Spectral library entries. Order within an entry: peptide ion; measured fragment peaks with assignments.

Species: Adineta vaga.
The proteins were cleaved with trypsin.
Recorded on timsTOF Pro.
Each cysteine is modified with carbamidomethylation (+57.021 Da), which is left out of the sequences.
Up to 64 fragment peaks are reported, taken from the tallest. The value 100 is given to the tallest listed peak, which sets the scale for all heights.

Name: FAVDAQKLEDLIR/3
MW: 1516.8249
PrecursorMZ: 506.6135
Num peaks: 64
215.104 6 internal-VD
240.139 3
286.141 7 internal-AVD
288.203 3 y(2)
328.204 6
351.201 4
371.217 3 y(6)-NH3 2+
379.107 4
380.193 3
401.288 19 y(3)
414.197 7 internal-VDAQ
418.128 3
433.210 4 b(4)
453.213 4
471.172 3
488.325 3
499.305 6
501.273 3
516.293 5
516.317 25 y(4)
554.256 3
556.307 3
584.312 6
589.300 3
597.286 4
600.834 72 y(10) 2+
608.797 3
614.319 4
627.341 6 y(5)-H2O
641.866 4 y(11)-NH3 2+
642.360 6
643.855 3
645.358 55 y(5)
645.380 5
651.868 8
655.385 6
657.389 3
677.375 5 y(12)-NH3 2+
685.359 3
686.406 8
692.373 3
698.269 3
726.418 8
729.338 3
739.440 3
758.391 4
758.443 100 y(6)
760.396 5 b(7)
760.471 3
784.414 4
886.535 40 y(7)
900.456 3
996.574 21 y(8)-H2O
1014.592 12 y(8)
1015.609 4
1085.640 27 y(9)
1087.801 4
1117.526 3
1182.641 23 y(10)-H2O
1200.651 5 y(10)
1299.621 4
1299.732 51 y(11)
1370.765 81 y(12)
3245.448 4
Chance of being right: 0.99

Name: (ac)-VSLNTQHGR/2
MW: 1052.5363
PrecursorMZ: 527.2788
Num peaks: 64
305.164 8
310.177 9
324.195 10 b(3)-H2O
355.183 16
369.201 15 y(3)
391.219 6
409.245 7
413.223 10 y(7) 2+
414.162 10
432.168 16
434.234 8
448.228 8 y(8)-NH3 2+
456.242 6 b(4)
497.265 9 y(4)
497.319 11
504.764 7
513.236 13
519.772 8
520.295 8
525.248 10
575.256 7
586.297 7
598.309 56 y(5)
612.318 11
633.313 7
637.353 8
645.315 19
656.318 7
656.348 7
677.312 14
694.331 19 y(6)-H2O
695.320 26 y(6)-NH3
712.348 82 y(6)
723.321 11
725.376 7
736.377 7
755.355 8
756.347 19
768.306 8
769.369 8
773.367 28
774.391 9
777.368 21
779.341 8
803.427 17
814.414 7
817.382 9
822.317 7
825.431 41 y(7)
840.411 100
868.420 22
886.451 20
895.440 12 y(8)-NH3
906.431 12
912.467 80 y(8)
956.484 11
959.474 20
1035.541 10
1052.639 32
1053.498 25
1053.550 97 parent
1883.867 14
4898.768 7
5000.000 7
Chance of being right: 0.99

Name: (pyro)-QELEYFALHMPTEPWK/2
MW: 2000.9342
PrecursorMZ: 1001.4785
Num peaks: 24
354.169 1 b(3)
430.247 4 y(3)
483.210 3 b(4)
646.275 4 b(5)
757.386 7 y(6)
793.341 3 b(6)
864.383 2 b(7)
888.426 3 y(7)
1025.486 4 y(8)
1114.516 2 b(9)
1138.573 2 y(9)
1245.557 1 b(10)
1356.679 2 y(11)
1519.741 3 y(12)
1648.787 1 y(13)
1763.885 1
1983.937 2
2000.091 2
2001.941 100 parent
2003.032 5
2006.937 2
3365.683 1
4001.599 2
5000.000 51
Chance of being right: 0.99

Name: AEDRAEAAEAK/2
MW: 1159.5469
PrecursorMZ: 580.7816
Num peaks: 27
218.150 2 y(2)
329.183 1 y(3)-H2O
418.230 1 y(4)
472.213 2 b(4)
489.268 1 y(5)
571.775 2 parent-H2O 2+
644.300 1 a(6)
672.296 5 b(6)
689.348 1 y(7)
715.338 2 a(7)
743.333 8 b(7)
786.373 4 a(8)
814.370 12 b(8)
845.452 2 y(8)
915.416 6 a(9)
943.412 23 b(9)
943.425 3
960.476 4 y(9)
986.455 4 a(10)
1014.449 9 b(10)
1031.462 3
1143.542 2
1160.557 100 parent
1160.619 4
1740.416 4
4062.946 34
5000.000 2
Chance of being right: 0.99

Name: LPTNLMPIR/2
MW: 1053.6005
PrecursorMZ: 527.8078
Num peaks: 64
211.146 3 b(2)
269.140 4
284.159 3
297.134 7
312.180 3
313.151 3 internal-PTN
367.197 3
385.257 28 y(3)
393.172 12
398.167 3
398.242 5 a(4)
407.171 6
425.257 6
426.233 12 b(4)
442.279 21
456.760 3
460.197 5
474.709 4
481.274 3
489.213 3
499.273 6 y(4)-NH3
511.322 4 a(5)
516.296 42 y(4)
517.211 11
529.928 9
539.320 5 b(5)
555.363 4
557.271 5
559.762 3
573.750 3
589.243 11
612.346 3
612.384 33
629.381 38 y(5)
638.372 4
646.269 3
648.283 5
658.265 15
676.274 22
708.377 3
720.376 3
726.402 5 y(6)-NH3
743.390 3
743.424 63 y(6)
754.385 5
775.442 39
785.334 4
810.425 5
813.339 7
824.433 6
825.465 9
827.441 7 y(7)-NH3
836.455 3
837.426 3
844.471 100 y(7)
854.453 16
924.504 7 y(8)-NH3
941.525 81 y(8)
976.395 5
1036.588 17
1054.609 19 parent
1056.519 5
1127.564 3
1291.641 5
Chance of being right: 0.99